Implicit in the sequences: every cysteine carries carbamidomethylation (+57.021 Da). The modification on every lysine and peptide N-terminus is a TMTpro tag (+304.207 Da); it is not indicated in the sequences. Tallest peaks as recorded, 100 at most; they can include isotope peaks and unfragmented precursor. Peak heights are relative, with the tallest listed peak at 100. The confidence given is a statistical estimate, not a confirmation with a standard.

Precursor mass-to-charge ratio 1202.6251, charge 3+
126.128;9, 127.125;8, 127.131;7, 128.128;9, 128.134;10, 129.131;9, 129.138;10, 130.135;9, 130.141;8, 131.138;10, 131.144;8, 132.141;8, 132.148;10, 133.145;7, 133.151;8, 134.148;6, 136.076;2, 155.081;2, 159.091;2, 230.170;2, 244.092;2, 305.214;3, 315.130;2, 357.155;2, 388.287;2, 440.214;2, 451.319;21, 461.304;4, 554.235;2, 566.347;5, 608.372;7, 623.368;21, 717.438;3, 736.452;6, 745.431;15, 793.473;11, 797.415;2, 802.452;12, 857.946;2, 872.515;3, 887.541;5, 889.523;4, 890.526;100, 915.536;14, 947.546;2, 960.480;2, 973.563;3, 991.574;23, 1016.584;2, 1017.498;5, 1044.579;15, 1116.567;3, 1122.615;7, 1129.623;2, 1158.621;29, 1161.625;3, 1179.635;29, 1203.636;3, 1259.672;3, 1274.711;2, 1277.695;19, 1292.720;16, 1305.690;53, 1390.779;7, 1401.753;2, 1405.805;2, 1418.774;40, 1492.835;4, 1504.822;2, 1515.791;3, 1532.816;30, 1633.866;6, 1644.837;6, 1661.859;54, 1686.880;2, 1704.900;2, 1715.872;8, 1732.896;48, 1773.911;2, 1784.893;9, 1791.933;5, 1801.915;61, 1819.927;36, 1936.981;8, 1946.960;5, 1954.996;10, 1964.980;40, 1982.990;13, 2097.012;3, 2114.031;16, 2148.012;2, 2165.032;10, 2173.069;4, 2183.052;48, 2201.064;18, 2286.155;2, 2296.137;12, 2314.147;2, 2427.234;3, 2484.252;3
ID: GVFHGIENFINEASYMSILGMTPGLGDK
Est. probability: 99%
Mods: only the fixed ones; Theoretical neutral mass: 3604.8555 Da; Share of listed intensity explained: 94%; Protein match: Glutamate dehydrogenase 1, mitochondrial (Glud1, P10860); Location: 275-302; Protein's organism: Rattus norvegicus; Observed mass: 3604.853 Da
Explained peaks: 126.128 = reporter | 127.125 = reporter | 127.131 = reporter | 128.128 = reporter | 128.134 = reporter | 129.131 = reporter | 129.138 = reporter | 130.135 = reporter | 130.141 = reporter | 131.138 = reporter | 131.144 = reporter | 132.141 = reporter | 132.148 = reporter | 133.145 = reporter | 133.151 = reporter | 134.148 = reporter | 136.076 = Y immonium | 155.081 = int(PG) | 244.092 = int(EN) | 305.214 = tag ion | 315.130 = int(NEA) | 440.214 = int(PGLGD) | 451.319 = y1 | 461.304 = b2 | 566.347 = y2 | 608.372 = b3 | 623.368 = y3 | 717.438 = a4 | 736.452 = y4 | 745.431 = b4 | 793.473 = y5 | 802.452 = b5 | 857.946 = b13-H2O++ | 872.515 = y6-H2O | 887.541 = a6 | 890.526 = y6 | 915.536 = b6 | 973.563 = y7-H2O | 991.574 = y7 | 1016.584 = a7 | 1044.579 = b7 | 1122.615 = y8 | 1158.621 = b8 | 1161.625 = y9-H2O | 1179.635 = y9 | 1274.711 = y10-H2O | 1277.695 = a9 | 1292.720 = y10 | 1305.690 = b9 | 1390.779 = a10 | 1401.753 = b10-NH3 | 1405.805 = y11 | 1418.774 = b10 | 1492.835 = y12 | 1504.822 = a11 | 1515.791 = b11-NH3 | 1532.816 = b11 | 1633.866 = a12 | 1644.837 = b12-NH3 | 1661.859 = b12 | 1704.900 = a13 | 1715.872 = b13-NH3 | 1732.896 = b13 | 1791.933 = a14 | 1801.915 = b14-H2O | 1819.927 = b14 | 1954.996 = a15 | 1964.980 = b15-H2O | 1982.990 = b15 | 2097.012 = b16-NH3 | 2114.031 = b16 | 2173.069 = a17 | 2183.052 = b17-H2O | 2201.064 = b17 | 2286.155 = a18 | 2296.137 = b18-H2O | 2314.147 = b18 | 2427.234 = b19 | 2484.252 = b20

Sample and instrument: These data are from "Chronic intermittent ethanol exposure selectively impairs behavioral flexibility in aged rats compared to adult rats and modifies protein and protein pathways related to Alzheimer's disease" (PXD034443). The biological material was derived from Rattus norvegicus. The proteins underwent trypsin digestion. For these measurements the instrument was Q Exactive HF.